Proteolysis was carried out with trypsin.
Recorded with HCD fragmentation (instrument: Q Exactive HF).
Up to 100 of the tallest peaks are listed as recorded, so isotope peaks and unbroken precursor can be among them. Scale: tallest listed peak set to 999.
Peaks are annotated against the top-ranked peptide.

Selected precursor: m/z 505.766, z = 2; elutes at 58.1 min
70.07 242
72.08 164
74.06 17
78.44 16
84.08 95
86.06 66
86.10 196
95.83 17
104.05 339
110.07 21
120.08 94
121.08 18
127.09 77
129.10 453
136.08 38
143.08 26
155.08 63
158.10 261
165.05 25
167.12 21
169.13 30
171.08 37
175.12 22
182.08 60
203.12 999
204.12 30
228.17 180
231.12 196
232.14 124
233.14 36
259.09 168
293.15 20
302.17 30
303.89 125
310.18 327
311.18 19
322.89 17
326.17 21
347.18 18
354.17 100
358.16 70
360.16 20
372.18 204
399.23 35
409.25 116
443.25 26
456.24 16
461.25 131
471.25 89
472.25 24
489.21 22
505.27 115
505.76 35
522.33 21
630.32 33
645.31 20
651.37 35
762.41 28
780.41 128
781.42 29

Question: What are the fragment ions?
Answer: 182.08 -> y1, 310.18 -> y2, 409.25 -> y3, 522.33 -> y4, 651.37 -> y5, 780.41 -> y6, 231.12 -> b2, 360.16 -> b3, 489.21 -> b4, 293.15 -> y2-NH3, 762.41 -> y6-H2O, 203.12 -> a2, 505.76 -> precursor 2+, 228.17 -> VK internal, 259.09 -> EE internal, 354.17 -> EEI-H2O internal, 358.16 -> VEE internal, 372.18 -> EEI internal, 471.25 -> VEEI internal, 72.08 -> Imm-V, 84.08 -> Imm-K-NH3, 86.10 -> Imm-L/I, 104.05 -> Imm-M, 136.08 -> Imm-Y, 204.12 -> a2 isotope, 311.18 -> y2 isotope, 472.25 -> VEEI internal isotope

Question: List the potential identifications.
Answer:
1. MVEEIVKY (prob. 0.99)